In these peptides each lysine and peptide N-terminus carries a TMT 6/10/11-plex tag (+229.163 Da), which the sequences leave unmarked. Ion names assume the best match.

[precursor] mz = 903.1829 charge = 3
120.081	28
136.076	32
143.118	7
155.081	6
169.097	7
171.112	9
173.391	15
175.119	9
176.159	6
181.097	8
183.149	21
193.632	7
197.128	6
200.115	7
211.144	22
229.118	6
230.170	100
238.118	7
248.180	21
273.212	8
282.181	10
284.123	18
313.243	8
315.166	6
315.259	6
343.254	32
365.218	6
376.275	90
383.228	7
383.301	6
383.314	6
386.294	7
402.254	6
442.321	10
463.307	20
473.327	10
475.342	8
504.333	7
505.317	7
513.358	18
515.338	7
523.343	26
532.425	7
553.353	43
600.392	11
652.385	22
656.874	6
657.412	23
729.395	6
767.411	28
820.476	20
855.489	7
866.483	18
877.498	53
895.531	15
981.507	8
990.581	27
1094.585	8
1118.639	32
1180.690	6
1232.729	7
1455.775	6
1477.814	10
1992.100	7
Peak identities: 376.275 y1 +K, 523.343 y2 +F, 652.385 y3 +E, 767.411 y4 +D, 866.483 y5 +V, 981.507 y6 +D, 1094.585 y7 +L, 343.254 b1 +L, 442.321 b2 +V, 513.358 b3 +A, 600.392 b4 +S, 657.412 b5 +G, 820.476 b6 +Y, 877.498 b7 +G, 990.581 b8 +L, 1118.639 b9 +Q, 315.259 a1, 143.118 int. VA-CO, 171.112 int. VA, 183.149 int. LP-CO, 211.144 int. LP, 229.118 int. LD, 282.181 int. PLA, 315.166 int. VASG, 383.228 int. PLAT, 120.081 imm(F), 136.076 imm(Y), 230.170 tag ion
Top candidate: LVASGYGLQLPLATLDVDEFK
Confidence: 99%
Alternative assignments: none
Mods: only the fixed ones
Chemical formula: C120[13C]8H205N25[15N]2O36
Calculated monoisotopic mass: 2706.5250 Da
Bonds covered: 16 of 20
From protein: RE03785p (Ugt37D1, Q8SZD9)
Residues: 414-434
Protein's organism: Drosophila melanogaster

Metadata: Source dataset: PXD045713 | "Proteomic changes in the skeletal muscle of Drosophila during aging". The sample comes from Drosophila melanogaster. The sample: run type: fraction series; strain: w1118; material: thorax (skeletal muscle), male; mixed conditions: age 1 week and 8 weeks; fraction: 8. The protein sample was treated with trypsin for digestion. How were the spectra acquired? On Orbitrap Fusion, using HCD.